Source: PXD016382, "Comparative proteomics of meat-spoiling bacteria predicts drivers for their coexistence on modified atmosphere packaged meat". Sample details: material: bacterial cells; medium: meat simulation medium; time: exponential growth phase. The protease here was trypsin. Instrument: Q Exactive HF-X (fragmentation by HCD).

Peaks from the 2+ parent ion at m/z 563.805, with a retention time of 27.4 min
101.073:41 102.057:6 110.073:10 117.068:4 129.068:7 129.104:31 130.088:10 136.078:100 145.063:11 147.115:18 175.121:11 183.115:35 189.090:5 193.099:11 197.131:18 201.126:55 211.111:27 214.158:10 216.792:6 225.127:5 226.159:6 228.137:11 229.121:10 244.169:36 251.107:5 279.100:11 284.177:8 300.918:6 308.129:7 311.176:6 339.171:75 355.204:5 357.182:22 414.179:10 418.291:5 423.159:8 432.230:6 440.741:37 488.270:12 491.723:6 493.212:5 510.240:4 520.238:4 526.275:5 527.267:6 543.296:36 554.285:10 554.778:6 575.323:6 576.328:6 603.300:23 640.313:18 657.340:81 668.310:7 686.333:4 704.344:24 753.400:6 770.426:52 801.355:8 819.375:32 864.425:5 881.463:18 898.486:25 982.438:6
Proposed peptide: EVQINGNQPK
Estimated confidence: 95%
Molecular formula: C47H79N15O17 | Residues whose order the peaks leave open: E1-V2, G6-Q8
Fragment ions: 101.07: Imm-Q | 102.06: a1 | 129.10: y1-H2O | 130.09: y1-NH3 | 147.12: y1 | 201.13: a2 | 211.11: b2-H2O | 226.16: y2-H2O | 228.14: int VQ | 229.12: b2 | 244.17: y2 | 339.17: b3-H2O | 355.20: y3-NH3 | 357.18: b3 | 414.18: int NGNQ | 543.30: y5 | 640.31: y6-NH3 | 657.34: y6 | 753.40: y7-NH3 | 770.43: y7 | 881.46: y8-NH3 | 898.49: y8